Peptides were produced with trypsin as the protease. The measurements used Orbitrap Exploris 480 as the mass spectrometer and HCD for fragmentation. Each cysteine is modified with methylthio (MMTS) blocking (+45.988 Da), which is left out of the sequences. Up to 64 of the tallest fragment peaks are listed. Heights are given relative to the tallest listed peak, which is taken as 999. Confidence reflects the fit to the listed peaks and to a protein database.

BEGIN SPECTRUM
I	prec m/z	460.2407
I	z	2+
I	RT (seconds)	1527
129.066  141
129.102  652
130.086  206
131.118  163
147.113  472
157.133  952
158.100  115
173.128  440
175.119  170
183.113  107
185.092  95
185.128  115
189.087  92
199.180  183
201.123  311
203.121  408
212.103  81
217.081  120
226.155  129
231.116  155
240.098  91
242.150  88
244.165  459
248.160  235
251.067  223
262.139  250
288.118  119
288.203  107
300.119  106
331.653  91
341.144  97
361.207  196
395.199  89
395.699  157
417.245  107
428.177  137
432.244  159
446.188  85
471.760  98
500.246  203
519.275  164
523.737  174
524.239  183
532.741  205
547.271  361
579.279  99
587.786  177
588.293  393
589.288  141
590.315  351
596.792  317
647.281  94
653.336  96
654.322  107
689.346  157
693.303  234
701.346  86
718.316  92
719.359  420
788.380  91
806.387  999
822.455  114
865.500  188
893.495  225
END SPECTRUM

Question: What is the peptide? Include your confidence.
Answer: ISEASAVDK 99%

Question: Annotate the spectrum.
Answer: {"y8": 806.387, "y1-H2O": 129.102, "y1": 147.113, "a2": 173.128, "y7": 719.359, "y6": 590.315, "b2": 201.123, "y2": 262.139, "y1-NH3": 130.086, "y3": 361.207, "y5": 519.275, "y4": 432.244, "int SEA": 288.118, "b2-H2O": 183.113, "y8-H2O": 788.380, "y7-H2O": 701.346}

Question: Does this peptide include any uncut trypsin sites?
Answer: The peptide contains none.

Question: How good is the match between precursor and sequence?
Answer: +1.1 ppm, based on a calculated m/z of 460.2402.